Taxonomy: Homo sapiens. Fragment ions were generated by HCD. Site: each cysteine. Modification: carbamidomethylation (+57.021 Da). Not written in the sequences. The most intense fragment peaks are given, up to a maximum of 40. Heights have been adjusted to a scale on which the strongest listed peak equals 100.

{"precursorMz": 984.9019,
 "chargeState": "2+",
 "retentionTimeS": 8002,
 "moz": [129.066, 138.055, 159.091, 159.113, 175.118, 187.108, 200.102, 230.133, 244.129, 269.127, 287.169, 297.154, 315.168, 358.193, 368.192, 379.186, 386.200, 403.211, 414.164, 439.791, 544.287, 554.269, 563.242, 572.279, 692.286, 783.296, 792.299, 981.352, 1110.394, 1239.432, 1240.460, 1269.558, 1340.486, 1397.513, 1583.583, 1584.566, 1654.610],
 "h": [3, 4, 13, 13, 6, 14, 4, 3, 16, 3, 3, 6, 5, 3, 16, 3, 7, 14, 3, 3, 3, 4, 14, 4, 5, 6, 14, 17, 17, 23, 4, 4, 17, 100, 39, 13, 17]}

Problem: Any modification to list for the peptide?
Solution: No.

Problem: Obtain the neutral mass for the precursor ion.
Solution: In daltons, 1967.789, from (m/z − 1.00728) × 2.

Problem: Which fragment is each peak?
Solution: 175.118 is y1 +R, 403.211 is y3 +PM, 563.242 is y4 +C, 692.286 is y5 +E, 981.352 is y7 +CE, 1110.394 is y8 +E, 1239.432 is y9 +E, 1340.486 is y10 +T, 1397.513 is y11 +G, 1583.583 is y12 +W, 792.299 is y12 2+, 1654.610 is y13 +A, 187.108 is b2 +SV, 244.129 is b3 +G, 315.168 is b4 +A, 386.200 is b5 +A, 572.279 is b6 +W, 783.296 is y12-H2O 2+, 297.154 is b4-H2O, 368.192 is b5-H2O, 554.269 is b6-H2O, 159.113 is a2, 287.169 is a4, 544.287 is a6, 129.066 is int(GA), 200.102 is int(GAA), 159.091 is imm W

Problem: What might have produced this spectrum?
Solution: SVGAAWGTEECEECPMR - very high

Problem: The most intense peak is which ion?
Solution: That's y11 at m/z 1397.513, in other words the last 11 residues (GTEECEECPMR), charge 1+.